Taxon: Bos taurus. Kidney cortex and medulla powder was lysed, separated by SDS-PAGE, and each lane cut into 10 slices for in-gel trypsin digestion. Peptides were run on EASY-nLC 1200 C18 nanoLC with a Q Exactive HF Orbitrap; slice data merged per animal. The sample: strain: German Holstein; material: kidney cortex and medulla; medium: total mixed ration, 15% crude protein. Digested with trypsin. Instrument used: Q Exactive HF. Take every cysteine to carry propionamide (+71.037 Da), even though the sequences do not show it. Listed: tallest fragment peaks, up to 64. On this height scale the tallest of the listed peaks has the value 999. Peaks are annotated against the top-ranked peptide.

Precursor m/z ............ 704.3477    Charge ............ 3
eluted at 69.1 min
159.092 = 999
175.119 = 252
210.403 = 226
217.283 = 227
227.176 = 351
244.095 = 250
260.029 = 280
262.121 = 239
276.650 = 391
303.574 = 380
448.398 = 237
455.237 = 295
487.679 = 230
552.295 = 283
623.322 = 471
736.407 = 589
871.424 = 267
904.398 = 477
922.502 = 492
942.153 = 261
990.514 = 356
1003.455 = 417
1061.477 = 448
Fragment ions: W immonium (159.092), internal DQ (244.095), b5^2 (276.650), b4 (455.237), b5 (552.295), b6 (623.322), b7 (736.407), y8 (904.398), b8 (922.502), y9 (1003.455)
Best match: RSPNPALWWVNDQGDEVK (prob. 90%)
PTMs: none
Error: -0.9 ppm
Organism: Bos taurus
Precursor neutral mass: 2110.021 Da